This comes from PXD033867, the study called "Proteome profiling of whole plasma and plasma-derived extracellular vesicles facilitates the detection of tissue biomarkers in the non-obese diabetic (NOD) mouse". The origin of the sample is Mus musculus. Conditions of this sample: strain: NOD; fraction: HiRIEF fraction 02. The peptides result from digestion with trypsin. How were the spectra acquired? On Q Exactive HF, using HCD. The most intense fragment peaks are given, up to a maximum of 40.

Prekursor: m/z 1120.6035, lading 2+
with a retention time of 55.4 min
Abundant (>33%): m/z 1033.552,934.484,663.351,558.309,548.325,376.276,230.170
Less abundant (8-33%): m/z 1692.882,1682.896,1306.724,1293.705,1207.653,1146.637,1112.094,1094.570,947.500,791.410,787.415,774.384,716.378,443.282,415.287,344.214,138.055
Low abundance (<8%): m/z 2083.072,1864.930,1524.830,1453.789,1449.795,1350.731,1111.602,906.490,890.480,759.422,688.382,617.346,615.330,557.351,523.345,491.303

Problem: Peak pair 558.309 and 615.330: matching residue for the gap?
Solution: The difference is 57.021, which corresponds to glycine (G), residue mass 57.021.

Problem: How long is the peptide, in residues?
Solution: A total of 17 residues.

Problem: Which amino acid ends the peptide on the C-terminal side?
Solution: Lysine, written K.

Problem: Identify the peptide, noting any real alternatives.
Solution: [+229.1629]-NVDGTAFVIFGVQDGDK[+229.1629]
P(correct): 99%

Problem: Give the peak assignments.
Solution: 230.170 (whole tag), 344.214 (b1), 376.276 (y1), 415.287 (a2), 443.282 (b2), 491.303 (y2), 548.325 (y3), 558.309 (b3), 615.330 (b4), 663.351 (y4), 688.382 (a5), 716.378 (b5), 759.422 (a6), 774.384 (y5-NH3), 787.415 (b6), 791.410 (y5), 890.480 (y6), 906.490 (a7), 934.484 (b7), 947.500 (y7), 1033.552 (b8), 1094.570 (y8), 1111.602 (prec-H2O++), 1112.094 (prec-NH3++), 1146.637 (b9), 1207.653 (y9), 1293.705 (b10), 1306.724 (y10), 1350.731 (b11), 1449.795 (b12), 1453.789 (y11), 1524.830 (y12), 1682.896 (y14), 1692.882 (b14), 1864.930 (b16)

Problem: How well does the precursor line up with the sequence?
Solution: The m/z should be 1120.6018 in theory, so the error is +1.5 ppm.

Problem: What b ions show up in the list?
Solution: b1, b2, b3, b4, b5, b6, b7, b8, b9, b10, b11, b12, b14 and b16.

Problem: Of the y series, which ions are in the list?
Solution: y1, y2, y3, y4, y5, y6, y7, y8, y9, y10, y11, y12 and y14.

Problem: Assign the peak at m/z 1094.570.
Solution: The ion y8 accounts for m/z 1094.570: the last 8 residues (FGVQDGDK), charge 1+.